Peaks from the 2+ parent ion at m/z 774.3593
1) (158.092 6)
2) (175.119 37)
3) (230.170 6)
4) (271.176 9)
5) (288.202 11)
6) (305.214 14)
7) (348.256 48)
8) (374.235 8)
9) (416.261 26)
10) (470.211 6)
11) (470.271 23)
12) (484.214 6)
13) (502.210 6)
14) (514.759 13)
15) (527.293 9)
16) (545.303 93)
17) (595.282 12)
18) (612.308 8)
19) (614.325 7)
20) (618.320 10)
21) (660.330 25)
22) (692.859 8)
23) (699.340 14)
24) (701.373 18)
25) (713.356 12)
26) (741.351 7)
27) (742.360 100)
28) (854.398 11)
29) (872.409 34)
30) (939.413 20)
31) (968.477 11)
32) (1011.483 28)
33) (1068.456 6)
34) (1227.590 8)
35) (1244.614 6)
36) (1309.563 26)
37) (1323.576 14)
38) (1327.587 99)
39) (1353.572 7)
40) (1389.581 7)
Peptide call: (tmtpro)-C(triox)REM(ox)DEQIR
ID confidence: 90%
Modified residues: a TMTpro tag on the N-terminus, trioxidation on C1 and oxidation on M4 | Formula: C53[13C]7H103N17[15N]2O24S2 | Mass error: +0.0 ppm | Matched intensity: 53% | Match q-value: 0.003 | Measured neutral mass: 1546.704 Da | Residues the ladder does not order: C1-R2
Fragment annotation:
1) (158.092 6) y1-17
2) (175.119 37) y1
3) (230.170 6) none
4) (271.176 9) y2-17
5) (288.202 11) y2
6) (305.214 14) whole tag
7) (348.256 48) none
8) (374.235 8) none
9) (416.261 26) y3
10) (470.211 6) none
11) (470.271 23) none
12) (484.214 6) none
13) (502.210 6) b5^2
14) (514.759 13) none
15) (527.293 9) y4-18
16) (545.303 93) y4
17) (595.282 12) b2-17
18) (612.308 8) b2
19) (614.325 7) none
20) (618.320 10) none
21) (660.330 25) y5
22) (692.859 8) none
23) (699.340 14) none
24) (701.373 18) none
25) (713.356 12) a3
26) (741.351 7) b3
27) (742.360 100) prec-64^2
28) (854.398 11) none
29) (872.409 34) y7-64
30) (939.413 20) b5-64
31) (968.477 11) none
32) (1011.483 28) none
33) (1068.456 6) b6-64
34) (1227.590 8) none
35) (1244.614 6) none
36) (1309.563 26) none
37) (1323.576 14) none
38) (1327.587 99) none
39) (1353.572 7) none
40) (1389.581 7) none

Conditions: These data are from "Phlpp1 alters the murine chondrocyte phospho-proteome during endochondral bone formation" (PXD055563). Sample origin: Mus musculus. Cell lysis in SDS/TEAB, S-trap trypsin digestion, TMTpro labelling, basic pH fractionation into 12 concatenated fractions; part analysed as total proteome, rest Fe-NTA phosphopeptide enriched; nanoLC C18 120 min gradient, Orbitrap Eclipse DDA. Sample details: material: chondrocytes; extract: total protein (unenriched); fraction: 03. Cleaved with trypsin.